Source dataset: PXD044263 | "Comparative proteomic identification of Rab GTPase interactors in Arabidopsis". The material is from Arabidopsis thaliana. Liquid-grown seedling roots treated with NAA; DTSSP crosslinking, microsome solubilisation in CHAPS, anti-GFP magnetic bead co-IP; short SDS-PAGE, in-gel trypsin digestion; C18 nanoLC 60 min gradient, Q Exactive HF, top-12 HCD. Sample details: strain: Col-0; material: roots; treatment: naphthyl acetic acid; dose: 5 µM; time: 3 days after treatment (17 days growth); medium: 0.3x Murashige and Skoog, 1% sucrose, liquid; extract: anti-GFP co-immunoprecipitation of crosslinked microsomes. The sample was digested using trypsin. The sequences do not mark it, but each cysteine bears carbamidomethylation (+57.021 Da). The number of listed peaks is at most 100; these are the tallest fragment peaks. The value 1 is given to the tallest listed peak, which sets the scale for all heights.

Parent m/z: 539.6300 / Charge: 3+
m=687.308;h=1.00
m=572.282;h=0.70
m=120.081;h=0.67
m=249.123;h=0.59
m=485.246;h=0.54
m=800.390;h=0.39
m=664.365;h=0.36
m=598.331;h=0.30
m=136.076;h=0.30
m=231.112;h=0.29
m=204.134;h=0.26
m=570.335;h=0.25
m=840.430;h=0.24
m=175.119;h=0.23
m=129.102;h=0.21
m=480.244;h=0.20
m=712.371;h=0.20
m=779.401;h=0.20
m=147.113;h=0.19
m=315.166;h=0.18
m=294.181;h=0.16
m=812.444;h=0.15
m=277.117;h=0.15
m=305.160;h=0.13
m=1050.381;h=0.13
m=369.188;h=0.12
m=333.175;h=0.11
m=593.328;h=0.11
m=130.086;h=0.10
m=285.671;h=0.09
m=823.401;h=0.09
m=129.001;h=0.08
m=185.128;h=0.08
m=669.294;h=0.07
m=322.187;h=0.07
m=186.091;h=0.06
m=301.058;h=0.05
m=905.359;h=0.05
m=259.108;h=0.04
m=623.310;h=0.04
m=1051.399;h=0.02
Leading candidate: GRDVGLNQIALFEGK [confident, 99%]
Modified residues: none; Molecular formula: C71H117N21O22; Calculated mass: 1615.8682 Da; Mass error: -0.0 ppm; Intensity explained: 43%; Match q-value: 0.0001; Order taken from the database: G1-G5
Ion assignments: {"120.081": "immonium F", "129.102": "y1-H2O", "130.086": "y1-NH3", "147.113": "y1", "204.134": "y2", "315.166": "y3-H2O", "333.175": "y3", "480.244": "y4", "485.246": "b5", "570.335": "a6", "593.328": "y5", "598.331": "b6", "664.365": "y6", "712.371": "b7", "823.401": "b8-NH3", "840.430": "b8"}